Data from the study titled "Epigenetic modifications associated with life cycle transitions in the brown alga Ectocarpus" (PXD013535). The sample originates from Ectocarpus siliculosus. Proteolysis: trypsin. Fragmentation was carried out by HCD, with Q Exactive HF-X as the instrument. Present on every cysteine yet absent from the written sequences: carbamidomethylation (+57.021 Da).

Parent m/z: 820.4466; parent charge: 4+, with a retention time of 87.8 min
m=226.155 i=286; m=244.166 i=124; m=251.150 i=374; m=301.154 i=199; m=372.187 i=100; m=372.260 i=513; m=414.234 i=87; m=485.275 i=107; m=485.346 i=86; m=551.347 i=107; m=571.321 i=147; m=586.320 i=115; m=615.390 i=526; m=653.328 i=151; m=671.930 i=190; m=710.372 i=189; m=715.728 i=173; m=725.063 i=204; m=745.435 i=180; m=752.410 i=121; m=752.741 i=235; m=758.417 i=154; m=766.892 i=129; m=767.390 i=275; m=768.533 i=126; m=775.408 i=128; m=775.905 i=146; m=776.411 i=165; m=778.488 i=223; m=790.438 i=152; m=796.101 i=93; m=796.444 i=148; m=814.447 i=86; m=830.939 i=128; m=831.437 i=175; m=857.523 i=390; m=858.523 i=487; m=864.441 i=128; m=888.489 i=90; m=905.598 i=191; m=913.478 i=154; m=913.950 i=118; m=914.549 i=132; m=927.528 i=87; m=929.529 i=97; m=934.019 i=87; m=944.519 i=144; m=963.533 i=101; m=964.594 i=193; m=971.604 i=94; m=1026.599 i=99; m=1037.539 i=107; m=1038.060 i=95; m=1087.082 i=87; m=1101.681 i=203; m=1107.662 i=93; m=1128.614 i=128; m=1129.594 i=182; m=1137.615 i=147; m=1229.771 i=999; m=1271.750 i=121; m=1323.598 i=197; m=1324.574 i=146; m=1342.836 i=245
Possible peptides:
* VLELRGDAFQHFGNAAVVQSIVDKLPDIAR, probability 0.60
* other, probability 0.40
Measured neutral mass: 3277.757 Da
Matched peaks: 571.321 (y5+), 927.528 (y8+ +DKL), 1026.599 (y9+ +V), 485.275 (y13+++), 1129.594 (b10+), 913.478 (b17++)